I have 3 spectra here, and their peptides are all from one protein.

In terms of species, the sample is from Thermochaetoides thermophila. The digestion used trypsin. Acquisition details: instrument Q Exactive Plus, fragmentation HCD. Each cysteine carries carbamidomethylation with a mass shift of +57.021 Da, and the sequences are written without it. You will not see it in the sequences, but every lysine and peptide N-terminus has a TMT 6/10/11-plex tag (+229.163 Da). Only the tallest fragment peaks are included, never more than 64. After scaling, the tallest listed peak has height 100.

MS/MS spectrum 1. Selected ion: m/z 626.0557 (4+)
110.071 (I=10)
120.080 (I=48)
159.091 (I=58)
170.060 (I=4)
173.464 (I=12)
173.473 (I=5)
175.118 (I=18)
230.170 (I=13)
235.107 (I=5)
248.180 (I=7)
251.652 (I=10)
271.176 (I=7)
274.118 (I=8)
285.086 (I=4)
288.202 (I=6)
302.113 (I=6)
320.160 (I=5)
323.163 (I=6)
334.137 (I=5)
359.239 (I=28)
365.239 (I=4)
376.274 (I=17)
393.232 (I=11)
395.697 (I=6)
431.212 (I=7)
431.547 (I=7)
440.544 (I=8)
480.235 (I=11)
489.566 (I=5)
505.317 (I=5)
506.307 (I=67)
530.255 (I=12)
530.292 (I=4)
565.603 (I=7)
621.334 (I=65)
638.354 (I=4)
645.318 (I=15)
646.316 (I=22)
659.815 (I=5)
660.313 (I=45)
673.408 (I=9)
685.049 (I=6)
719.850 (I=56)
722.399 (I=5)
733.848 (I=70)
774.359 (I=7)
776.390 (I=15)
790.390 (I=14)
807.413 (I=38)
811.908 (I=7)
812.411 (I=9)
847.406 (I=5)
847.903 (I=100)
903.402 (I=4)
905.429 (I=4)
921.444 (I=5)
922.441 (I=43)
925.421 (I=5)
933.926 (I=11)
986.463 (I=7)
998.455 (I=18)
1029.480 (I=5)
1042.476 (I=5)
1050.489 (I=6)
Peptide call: YHDEERPYFIDWDFALR (prob. 0.99)
Marked peaks:
m/z 847.903: b11 2+
m/z 733.848: b9 2+
m/z 506.307: y4
m/z 621.334: y5
m/z 159.091: W immonium
m/z 120.080: F immonium
m/z 660.313: b8 2+
m/z 922.441: y7
m/z 807.413: y6
m/z 359.239: y3
m/z 998.455: b13 2+
m/z 175.118: y1
m/z 645.318: b3
m/z 790.390: b10 2+
m/z 230.170: cleaved tag
m/z 530.255: b6 2+
m/z 393.232: b1
m/z 110.071: H immonium
m/z 440.544: b8 3+
m/z 274.118: internal DW-CO
m/z 565.603: b11 3+
m/z 774.359: b4
m/z 986.463: y15 2+
m/z 271.176: y2-NH3
m/z 395.697: y6-NH3 2+
m/z 323.163: b3 2+
m/z 288.202: y2
m/z 302.113: internal DW
m/z 489.566: b9 3+
m/z 1042.476: b6-NH3
m/z 334.137: internal DFA
m/z 365.239: a1
m/z 530.292: b2
m/z 903.402: b5

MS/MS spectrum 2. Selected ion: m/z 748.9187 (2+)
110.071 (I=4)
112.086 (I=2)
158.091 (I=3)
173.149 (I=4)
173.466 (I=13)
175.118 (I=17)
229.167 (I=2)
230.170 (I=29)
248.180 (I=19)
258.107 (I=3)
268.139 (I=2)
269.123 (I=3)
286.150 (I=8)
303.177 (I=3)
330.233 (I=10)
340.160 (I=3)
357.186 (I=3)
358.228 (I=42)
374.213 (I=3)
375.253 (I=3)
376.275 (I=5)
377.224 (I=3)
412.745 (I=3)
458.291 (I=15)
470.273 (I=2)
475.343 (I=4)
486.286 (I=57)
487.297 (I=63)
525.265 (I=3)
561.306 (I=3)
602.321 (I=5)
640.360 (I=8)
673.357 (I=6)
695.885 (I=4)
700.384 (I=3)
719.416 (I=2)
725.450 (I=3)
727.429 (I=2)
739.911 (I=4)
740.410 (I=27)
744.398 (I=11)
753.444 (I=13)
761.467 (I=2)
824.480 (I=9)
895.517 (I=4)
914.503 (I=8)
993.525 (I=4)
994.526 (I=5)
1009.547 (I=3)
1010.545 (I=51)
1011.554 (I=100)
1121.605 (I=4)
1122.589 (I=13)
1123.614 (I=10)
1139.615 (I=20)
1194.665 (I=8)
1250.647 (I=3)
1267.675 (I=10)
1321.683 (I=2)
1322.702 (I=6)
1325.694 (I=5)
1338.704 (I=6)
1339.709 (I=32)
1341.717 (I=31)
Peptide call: QQPGIAADLAQR (prob. 0.99)
Marked peaks:
m/z 1011.554: y10
m/z 487.297: y4
m/z 486.286: b2
m/z 1010.545: b8
m/z 358.228: b1
m/z 230.170: cleaved tag
m/z 740.410: precursor-NH3 2+
m/z 1139.615: y11
m/z 175.118: y1
m/z 458.291: a2
m/z 753.444: b5
m/z 1122.589: y11-NH3
m/z 744.398: y7
m/z 330.233: a1
m/z 824.480: b6
m/z 1194.665: b10
m/z 914.503: y9
m/z 640.360: b4
m/z 286.150: y2-NH3
m/z 673.357: y6
m/z 994.526: y10-NH3
m/z 602.321: y5
m/z 993.525: b8-NH3
m/z 895.517: b7
m/z 1121.605: y11-H2O
m/z 739.911: precursor-H2O 2+
m/z 357.186: y3-NH3
m/z 725.450: a5
m/z 561.306: y11-H2O 2+
m/z 158.091: y1-NH3
m/z 303.177: y2
m/z 258.107: internal AAD
m/z 525.265: internal PGIAAD
m/z 374.213: y3
m/z 112.086: R-NH3 immonium
m/z 470.273: y4-NH3

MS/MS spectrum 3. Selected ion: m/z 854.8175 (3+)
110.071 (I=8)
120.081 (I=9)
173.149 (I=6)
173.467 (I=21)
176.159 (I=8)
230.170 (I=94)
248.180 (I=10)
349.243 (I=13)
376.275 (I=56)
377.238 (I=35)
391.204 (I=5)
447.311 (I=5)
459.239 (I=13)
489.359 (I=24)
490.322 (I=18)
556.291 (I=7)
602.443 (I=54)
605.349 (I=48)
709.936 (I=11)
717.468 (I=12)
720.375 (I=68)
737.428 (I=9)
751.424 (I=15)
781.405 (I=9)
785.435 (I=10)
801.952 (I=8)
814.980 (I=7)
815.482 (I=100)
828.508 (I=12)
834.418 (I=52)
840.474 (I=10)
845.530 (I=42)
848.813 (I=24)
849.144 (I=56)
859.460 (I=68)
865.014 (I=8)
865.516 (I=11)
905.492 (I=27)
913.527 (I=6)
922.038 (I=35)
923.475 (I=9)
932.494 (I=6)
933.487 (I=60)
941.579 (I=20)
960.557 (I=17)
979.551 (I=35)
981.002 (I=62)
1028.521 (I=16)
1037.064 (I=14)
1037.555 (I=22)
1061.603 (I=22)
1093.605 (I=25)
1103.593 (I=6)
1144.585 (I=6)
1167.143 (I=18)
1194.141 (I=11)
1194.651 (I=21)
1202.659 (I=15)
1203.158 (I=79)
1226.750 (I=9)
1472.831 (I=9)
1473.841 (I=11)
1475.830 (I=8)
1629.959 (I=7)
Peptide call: FLDDNVPNKTDQDLLK (prob. 0.99)
Marked peaks:
m/z 815.482: y10 2+
m/z 230.170: cleaved tag
m/z 720.375: b4
m/z 859.460: b11 2+
m/z 981.002: b13 2+
m/z 933.487: b6
m/z 376.275: y1
m/z 849.144: precursor-NH3 3+
m/z 602.443: y3
m/z 834.418: b5
m/z 605.349: b3
m/z 845.530: y5
m/z 377.238: b1
m/z 922.038: y12 2+
m/z 979.551: y13 2+
m/z 905.492: a6
m/z 1093.605: y15 2+
m/z 848.813: precursor-H2O 3+
m/z 489.359: y2
m/z 1061.603: y7
m/z 490.322: b2
m/z 960.557: y6
m/z 751.424: b9 2+
m/z 1037.064: y14 2+
m/z 349.243: a1
m/z 717.468: y4
m/z 828.508: y5-NH3
m/z 709.936: y8 2+
m/z 865.516: y11 2+ isotope
m/z 785.435: internal PNKTD
m/z 120.081: F immonium
m/z 801.952: b10 2+
m/z 865.014: y11 2+
m/z 1629.959: y10
m/z 913.527: y12-NH3 2+
m/z 1144.585: b8

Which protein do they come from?
Acetyl-CoA carboxylase-like protein (CTHT_0021690, G0S3L5, Chaetomium thermophilum).